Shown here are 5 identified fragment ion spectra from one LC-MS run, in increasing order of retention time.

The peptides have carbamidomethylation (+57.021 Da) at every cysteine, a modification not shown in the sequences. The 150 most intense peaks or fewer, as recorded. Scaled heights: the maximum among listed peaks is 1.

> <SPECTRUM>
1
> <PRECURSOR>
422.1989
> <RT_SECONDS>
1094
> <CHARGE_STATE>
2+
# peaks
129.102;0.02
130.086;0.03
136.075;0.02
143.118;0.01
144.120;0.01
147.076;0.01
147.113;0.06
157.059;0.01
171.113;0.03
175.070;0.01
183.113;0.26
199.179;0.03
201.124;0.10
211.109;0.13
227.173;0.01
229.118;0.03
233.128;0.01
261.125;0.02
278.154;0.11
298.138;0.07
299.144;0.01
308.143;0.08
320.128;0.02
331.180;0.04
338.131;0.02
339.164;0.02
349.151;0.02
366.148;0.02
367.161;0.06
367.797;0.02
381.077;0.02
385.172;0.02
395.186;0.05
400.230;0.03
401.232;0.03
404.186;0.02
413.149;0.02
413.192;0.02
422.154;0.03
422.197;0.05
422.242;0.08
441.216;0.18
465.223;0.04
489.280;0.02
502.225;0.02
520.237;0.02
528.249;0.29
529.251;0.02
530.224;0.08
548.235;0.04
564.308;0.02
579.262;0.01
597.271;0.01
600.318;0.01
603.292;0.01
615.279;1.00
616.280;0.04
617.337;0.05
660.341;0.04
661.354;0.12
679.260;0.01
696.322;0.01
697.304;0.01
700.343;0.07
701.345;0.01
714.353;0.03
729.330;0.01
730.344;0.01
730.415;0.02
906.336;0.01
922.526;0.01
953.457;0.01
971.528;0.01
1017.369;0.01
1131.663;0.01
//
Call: EVSSYMK
Confidence in the match: 0.99
Other possibilities: n/a
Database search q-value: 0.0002
Stretches of unproven order: none
Fragment assignments: y5 = 615.28, y4 = 528.25, y3 = 441.22, b2-H2O = 211.11, y2 = 278.15, a2 = 201.12, y5^2 = 308.14, b3-H2O = 298.14, y1 = 147.11, parent^2 = 422.20, b5-H2O = 548.24, y5+i = 616.28, b2 = 229.12, y1-NH3 = 130.09, y6 = 714.35, parent-H2O^2 = 413.19, imm Y = 136.08, y1-H2O = 129.10, b4-H2O = 385.17, y2-NH3 = 261.13, y4+i = 529.25, y5-H2O = 597.27, int(SS) = 175.07, int(SS-CO) = 147.08, b3-H2O+i = 299.14

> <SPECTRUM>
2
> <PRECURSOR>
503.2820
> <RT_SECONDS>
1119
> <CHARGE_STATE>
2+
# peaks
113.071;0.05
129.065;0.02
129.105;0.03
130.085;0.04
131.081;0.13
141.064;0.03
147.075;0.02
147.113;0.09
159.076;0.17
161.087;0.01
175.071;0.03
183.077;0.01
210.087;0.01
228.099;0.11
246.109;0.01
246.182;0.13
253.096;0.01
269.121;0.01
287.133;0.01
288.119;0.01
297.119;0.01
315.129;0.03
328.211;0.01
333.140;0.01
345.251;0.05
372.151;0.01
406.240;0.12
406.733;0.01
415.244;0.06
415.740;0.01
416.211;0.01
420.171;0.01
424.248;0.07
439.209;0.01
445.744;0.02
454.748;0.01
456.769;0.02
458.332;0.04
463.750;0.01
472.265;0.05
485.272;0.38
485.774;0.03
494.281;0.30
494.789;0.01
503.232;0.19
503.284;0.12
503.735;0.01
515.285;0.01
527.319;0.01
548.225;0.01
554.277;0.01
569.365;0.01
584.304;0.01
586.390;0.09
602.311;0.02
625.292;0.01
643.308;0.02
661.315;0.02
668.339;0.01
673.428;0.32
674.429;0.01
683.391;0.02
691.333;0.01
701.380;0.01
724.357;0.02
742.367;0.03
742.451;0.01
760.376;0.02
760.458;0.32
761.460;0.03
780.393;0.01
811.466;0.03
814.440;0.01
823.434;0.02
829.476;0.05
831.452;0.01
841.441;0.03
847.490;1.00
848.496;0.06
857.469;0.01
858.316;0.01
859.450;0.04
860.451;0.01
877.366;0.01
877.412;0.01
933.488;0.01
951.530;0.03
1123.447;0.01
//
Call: GTSSSQLVVK
Confidence in the match: 0.99
Other possibilities: n/a
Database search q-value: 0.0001
Stretches of unproven order: G1-T2
Fragment assignments: y8 = 847.49, y6 = 673.43, y7 = 760.46, parent-H2O^2 = 494.28, b2 = 159.08, a2 = 131.08, y2 = 246.18, parent^2 = 503.28, b3-H2O = 228.10, y1 = 147.11, y5 = 586.39, y8^2 = 424.25, y8-H2O^2 = 415.24, y8+i = 848.50, y3 = 345.25, y8-H2O = 829.48, y4 = 458.33, b9 = 859.45, y1-NH3 = 130.09, b8-H2O = 742.37, int(SS) = 175.07, y7+i = 761.46, b9-H2O = 841.44, b4-H2O = 315.13, b2-H2O = 141.06, b7-H2O = 643.31, b7 = 661.32, b8 = 760.38, int(SS-CO) = 147.08, b5 = 420.17, y5-NH3 = 569.37, y7-H2O = 742.45, y6+i = 674.43, y6-H2O^2 = 328.21, int(SSQL) = 416.21, b3 = 246.11, b4 = 333.14, y8-NH3^2 = 415.74, b6 = 548.23, a9 = 831.45, b9+i = 860.45

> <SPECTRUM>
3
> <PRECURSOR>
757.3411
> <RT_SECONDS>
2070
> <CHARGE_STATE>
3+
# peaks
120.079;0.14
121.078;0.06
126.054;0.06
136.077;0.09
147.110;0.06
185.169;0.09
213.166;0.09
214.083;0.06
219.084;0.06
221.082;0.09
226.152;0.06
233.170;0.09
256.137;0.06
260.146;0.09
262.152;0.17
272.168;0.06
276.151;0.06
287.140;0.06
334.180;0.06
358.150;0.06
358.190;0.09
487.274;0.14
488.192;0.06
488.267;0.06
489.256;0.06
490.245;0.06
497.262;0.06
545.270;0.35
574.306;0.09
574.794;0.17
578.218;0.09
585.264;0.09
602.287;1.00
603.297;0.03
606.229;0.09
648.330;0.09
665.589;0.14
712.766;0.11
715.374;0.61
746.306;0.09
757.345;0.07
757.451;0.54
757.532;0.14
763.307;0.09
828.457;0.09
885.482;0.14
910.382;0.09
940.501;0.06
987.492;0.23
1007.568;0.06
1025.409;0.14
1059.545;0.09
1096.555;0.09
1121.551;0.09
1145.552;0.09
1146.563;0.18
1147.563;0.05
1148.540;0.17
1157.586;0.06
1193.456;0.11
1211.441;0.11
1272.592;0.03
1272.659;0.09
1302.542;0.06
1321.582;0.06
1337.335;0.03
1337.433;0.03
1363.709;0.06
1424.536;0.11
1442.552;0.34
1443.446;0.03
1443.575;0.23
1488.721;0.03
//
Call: GPACTFEFDGESSGLLGPGESR
Confidence in the match: 0.90
Other possibilities: n/a
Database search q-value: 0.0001
Stretches of unproven order: G1-E7, G10-E11, P18-E20, S21-R22
Fragment assignments: y6 = 602.29, y7 = 715.37, y5 = 545.27, b14 = 1442.55, y2 = 262.15, imm F = 120.08, y9 = 885.48, b9 = 1025.41, b14-H2O = 1424.54, b11-H2O = 1193.46, b7 = 763.31, y7^2 = 358.19, y6-NH3 = 585.26, y8 = 828.46, b8 = 910.38, y11 = 1059.55, parent^3 = 757.35

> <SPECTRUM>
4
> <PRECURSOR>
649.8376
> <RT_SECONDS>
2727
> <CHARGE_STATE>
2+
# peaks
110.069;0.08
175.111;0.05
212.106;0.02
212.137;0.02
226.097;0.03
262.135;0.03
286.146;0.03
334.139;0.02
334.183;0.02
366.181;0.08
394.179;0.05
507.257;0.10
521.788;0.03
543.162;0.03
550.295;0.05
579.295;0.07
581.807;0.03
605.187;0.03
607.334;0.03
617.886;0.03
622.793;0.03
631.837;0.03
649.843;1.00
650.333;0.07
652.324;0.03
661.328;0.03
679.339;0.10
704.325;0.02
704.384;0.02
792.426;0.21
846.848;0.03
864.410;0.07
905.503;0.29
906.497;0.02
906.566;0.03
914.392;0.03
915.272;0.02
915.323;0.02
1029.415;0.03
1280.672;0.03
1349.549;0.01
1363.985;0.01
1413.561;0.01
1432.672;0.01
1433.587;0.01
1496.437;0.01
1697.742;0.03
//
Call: [Acetyl]-VDHLLEDIFR
Confidence in the match: 0.99
Other possibilities: n/a
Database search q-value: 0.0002
Stretches of unproven order: I8-R10
Fragment assignments: parent^2 = 649.84, y7 = 905.50, y6 = 792.43, y5 = 679.34, b4 = 507.26, a3 = 366.18, imm H = 110.07, y9^2 = 579.30, b7 = 864.41, b3 = 394.18, y4 = 550.30, y8^2 = 521.79, y5-H2O = 661.33

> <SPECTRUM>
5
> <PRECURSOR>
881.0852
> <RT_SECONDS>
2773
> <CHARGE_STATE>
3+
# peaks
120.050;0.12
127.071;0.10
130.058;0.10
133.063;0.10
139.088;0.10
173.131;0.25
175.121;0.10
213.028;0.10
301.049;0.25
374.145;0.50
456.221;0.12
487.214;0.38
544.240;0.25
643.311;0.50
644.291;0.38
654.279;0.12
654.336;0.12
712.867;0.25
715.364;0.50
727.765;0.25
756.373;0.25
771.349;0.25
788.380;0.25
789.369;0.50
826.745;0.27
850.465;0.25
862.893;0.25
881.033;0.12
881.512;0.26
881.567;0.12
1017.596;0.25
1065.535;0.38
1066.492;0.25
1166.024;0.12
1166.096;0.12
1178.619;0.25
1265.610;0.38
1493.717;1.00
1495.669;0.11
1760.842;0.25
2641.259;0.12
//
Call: [Acetyl]-MEAIGVLMTCPMSLYLEQELDR
Confidence in the match: 0.90
Other possibilities: n/a
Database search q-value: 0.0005
Stretches of unproven order: M1-A3, L7-C10, P11-M12, Y15-L16, E17-D21
Fragment assignments: y12 = 1493.72, b3 = 374.15, b6 = 643.31, y6 = 789.37, b4 = 487.21, y8 = 1065.54, y10 = 1265.61, b5 = 544.24, y6-H2O = 771.35, y9 = 1178.62, y1 = 175.12

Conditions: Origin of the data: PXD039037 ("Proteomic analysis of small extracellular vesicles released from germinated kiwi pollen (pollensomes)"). Source organism: Actinidia chinensis. Sample details: material: extracellular vesicles from pollen; treatment: germinated pollen; medium: germination medium (10% sucrose, boric acid, calcium nitrate). Enzymatic digestion was performed using trypsin. Instrument | TripleTOF 6600.